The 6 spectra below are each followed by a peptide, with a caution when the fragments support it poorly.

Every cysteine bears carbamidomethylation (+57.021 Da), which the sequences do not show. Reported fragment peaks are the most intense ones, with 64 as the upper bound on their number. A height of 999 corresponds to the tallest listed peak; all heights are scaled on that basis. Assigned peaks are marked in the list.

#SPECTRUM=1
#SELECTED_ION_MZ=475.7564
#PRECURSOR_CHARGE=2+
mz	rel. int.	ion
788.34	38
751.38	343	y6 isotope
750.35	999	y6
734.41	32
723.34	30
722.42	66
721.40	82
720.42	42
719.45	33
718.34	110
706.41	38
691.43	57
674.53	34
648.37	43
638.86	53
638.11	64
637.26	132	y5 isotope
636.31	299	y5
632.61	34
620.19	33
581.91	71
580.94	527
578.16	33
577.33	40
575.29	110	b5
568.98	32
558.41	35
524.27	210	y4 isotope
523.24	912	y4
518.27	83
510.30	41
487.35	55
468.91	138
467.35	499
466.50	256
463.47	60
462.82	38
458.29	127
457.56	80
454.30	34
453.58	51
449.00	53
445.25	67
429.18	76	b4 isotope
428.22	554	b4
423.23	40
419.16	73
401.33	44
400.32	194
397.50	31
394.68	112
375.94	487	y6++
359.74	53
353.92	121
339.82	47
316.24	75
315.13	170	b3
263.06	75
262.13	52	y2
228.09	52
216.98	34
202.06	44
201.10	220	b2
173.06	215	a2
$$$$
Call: SLNIFNSR (good)
Modifications: none; Chemical formula: C41H67N13O13; Theoretical neutral mass: 949.4981 Da; Precursor mass error: +0.1 ppm; Backbone bonds with an ion: 5 of 7; Precursor neutral mass: 949.498 Da

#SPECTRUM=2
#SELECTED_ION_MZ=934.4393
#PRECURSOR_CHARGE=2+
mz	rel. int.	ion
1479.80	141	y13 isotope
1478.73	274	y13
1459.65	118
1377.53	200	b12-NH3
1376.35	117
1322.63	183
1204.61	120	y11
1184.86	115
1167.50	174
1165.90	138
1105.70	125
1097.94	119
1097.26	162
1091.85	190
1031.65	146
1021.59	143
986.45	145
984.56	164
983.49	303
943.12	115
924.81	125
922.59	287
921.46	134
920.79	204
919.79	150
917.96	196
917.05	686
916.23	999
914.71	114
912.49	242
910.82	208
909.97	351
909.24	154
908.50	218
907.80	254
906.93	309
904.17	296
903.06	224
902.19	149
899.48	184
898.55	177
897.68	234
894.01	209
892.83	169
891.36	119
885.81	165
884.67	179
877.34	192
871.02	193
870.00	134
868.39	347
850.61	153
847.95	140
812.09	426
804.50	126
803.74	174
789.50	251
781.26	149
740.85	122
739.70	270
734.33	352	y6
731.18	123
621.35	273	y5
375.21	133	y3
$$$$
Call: M[+15.9949]EINCNGEGILFVEAR (fair)
Precursor neutral mass: 1866.864 Da

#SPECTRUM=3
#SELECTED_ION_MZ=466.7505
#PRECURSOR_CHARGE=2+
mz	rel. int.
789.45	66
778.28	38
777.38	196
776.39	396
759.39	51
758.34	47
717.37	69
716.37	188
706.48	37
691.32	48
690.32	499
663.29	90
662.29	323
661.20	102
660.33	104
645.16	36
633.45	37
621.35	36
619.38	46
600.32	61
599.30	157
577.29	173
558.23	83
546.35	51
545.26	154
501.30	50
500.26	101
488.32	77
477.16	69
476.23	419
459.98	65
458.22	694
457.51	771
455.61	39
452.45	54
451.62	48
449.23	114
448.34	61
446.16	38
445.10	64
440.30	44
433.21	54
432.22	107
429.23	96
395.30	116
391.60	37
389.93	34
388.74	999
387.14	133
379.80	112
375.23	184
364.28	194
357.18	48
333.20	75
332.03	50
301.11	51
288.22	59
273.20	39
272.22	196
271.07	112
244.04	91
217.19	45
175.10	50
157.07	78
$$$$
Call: no peptide assigned
Precursor neutral mass: 931.486 Da

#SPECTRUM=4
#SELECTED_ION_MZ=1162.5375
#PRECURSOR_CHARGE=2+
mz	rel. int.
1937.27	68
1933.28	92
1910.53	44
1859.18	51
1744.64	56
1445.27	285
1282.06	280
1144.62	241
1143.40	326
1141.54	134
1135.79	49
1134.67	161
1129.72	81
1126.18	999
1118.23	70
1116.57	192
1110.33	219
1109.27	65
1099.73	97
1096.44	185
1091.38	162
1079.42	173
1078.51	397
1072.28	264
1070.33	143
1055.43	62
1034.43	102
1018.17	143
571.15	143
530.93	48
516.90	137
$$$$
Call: no confident match
Precursor neutral mass: 2323.060 Da

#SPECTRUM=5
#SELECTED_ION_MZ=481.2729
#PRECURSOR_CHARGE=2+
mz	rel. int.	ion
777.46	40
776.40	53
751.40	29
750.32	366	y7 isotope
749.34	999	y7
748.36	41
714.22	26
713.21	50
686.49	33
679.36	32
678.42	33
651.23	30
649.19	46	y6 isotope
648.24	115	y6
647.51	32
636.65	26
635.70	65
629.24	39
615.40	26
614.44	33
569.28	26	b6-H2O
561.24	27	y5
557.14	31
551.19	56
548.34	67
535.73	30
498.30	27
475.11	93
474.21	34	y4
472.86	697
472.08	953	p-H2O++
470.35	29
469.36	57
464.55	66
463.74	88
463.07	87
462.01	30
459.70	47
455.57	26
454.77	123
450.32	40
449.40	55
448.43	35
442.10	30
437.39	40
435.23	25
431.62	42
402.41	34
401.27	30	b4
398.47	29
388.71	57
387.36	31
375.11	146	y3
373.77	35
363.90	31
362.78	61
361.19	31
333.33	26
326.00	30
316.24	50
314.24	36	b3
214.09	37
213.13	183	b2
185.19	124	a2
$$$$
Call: VITSSVPMK (good)
Modifications: none; Chemical formula: C42H76N10O13S; Theoretical neutral mass: 960.5314 Da; Precursor mass error: -0.2 ppm; Backbone bonds with an ion: 5 of 8; Precursor neutral mass: 960.531 Da

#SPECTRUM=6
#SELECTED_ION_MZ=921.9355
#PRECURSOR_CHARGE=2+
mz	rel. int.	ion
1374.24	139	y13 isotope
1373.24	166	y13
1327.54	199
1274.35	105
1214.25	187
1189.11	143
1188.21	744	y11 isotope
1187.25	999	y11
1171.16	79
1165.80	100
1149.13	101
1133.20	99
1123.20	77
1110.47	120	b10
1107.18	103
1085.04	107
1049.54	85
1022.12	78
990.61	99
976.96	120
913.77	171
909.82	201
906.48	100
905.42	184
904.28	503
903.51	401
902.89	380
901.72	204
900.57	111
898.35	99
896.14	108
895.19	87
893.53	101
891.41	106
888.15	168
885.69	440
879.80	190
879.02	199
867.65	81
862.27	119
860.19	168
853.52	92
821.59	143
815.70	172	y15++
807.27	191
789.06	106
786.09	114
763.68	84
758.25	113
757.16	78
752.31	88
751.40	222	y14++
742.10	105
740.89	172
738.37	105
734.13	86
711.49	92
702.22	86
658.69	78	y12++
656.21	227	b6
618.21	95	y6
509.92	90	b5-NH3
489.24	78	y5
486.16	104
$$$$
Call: VLEQGEPGNWDEAGVSR (good)
Modifications: none; Chemical formula: C78H119N23O29; Theoretical neutral mass: 1841.8544 Da; Precursor mass error: +1.1 ppm; Backbone bonds with an ion: 8 of 16; Precursor neutral mass: 1841.856 Da

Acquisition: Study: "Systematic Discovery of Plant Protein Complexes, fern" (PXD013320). The sample was sourced from Ceratopteris richardii. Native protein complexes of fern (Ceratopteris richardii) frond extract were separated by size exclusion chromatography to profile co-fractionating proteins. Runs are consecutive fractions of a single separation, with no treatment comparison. Protein digestion was performed with trypsin. What were the spectra measured on? Orbitrap Fusion. Fragment tolerance: 0.5 m/z.